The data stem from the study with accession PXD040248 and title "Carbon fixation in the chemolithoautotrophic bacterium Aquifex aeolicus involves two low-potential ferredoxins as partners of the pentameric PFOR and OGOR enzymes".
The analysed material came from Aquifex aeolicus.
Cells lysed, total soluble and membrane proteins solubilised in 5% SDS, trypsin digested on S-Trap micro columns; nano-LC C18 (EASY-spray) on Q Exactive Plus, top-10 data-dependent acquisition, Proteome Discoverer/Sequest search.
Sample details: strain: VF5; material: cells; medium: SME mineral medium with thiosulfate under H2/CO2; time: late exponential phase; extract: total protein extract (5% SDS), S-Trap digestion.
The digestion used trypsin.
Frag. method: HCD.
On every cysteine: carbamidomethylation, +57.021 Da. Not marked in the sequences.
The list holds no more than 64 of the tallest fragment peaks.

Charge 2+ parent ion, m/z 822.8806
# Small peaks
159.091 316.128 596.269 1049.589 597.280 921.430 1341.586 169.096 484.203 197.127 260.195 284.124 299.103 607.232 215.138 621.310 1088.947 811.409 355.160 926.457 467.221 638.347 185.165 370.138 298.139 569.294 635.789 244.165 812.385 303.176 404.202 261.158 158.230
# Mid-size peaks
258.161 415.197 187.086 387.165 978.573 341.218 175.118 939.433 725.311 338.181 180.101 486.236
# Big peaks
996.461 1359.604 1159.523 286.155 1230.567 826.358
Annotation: 175.118 y1 +R | 338.181 y2 +Y | 467.221 y3 +E | 596.269 y4 +E | 725.311 y5 +E | 826.358 y6 +T | 939.433 y7 +L | 996.461 y8 +G | 1159.523 y9 +Y | 1230.567 y10 +A | 1359.604 y11 +E | 286.155 b2 +VW | 415.197 b3 +E | 486.236 b4 +A | 921.430 y7-H2O | 1341.586 y11-H2O | 258.161 a2 | 197.127 internal LT-H2O | 215.138 internal LT | 316.128 internal WE | 387.165 internal WEA | 159.091 imm W
Peptide: VWEAYGLTEEEYR
Certainty: 99%
Modified residues: none
Cleavages seen: 11 of 12
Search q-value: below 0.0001
Measured neutral mass: 1643.747 Da
Stretches of unproven order: V1-W2